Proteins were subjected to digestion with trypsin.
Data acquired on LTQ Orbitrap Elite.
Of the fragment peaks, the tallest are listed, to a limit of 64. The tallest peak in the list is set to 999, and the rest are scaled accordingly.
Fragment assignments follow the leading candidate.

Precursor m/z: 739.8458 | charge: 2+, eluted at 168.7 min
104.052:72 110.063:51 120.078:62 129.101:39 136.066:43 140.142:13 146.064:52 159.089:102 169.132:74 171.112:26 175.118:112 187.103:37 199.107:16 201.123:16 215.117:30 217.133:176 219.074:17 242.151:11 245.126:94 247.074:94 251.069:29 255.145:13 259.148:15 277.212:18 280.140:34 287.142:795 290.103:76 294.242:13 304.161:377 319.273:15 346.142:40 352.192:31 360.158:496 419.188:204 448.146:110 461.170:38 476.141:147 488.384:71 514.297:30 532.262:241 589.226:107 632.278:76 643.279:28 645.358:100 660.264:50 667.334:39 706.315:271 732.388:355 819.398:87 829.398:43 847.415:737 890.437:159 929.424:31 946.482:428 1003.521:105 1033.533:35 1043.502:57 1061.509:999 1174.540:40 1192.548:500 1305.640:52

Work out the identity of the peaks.
104.052 imm M, 146.064 a1+, 175.118 y1+, 201.123 SI internal, 247.074 MD internal, 259.148 a2+, 287.142 b2+, 304.161 y2+, 346.142 MDV internal, 360.158 LMD internal, 419.188 y3+, 461.170 MDVD internal, 632.278 b5+, 645.358 y5+, 732.388 y6+, 829.398 y7-H2O+, 847.415 y7+, 946.482 y8+, 1043.502 y9-H2O+, 1061.509 y9+, 1174.540 y10-H2O+, 1192.548 y10+, 1305.640 y11+

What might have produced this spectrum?
(+42.01)-MLMDVDSILDER (firm, 99%)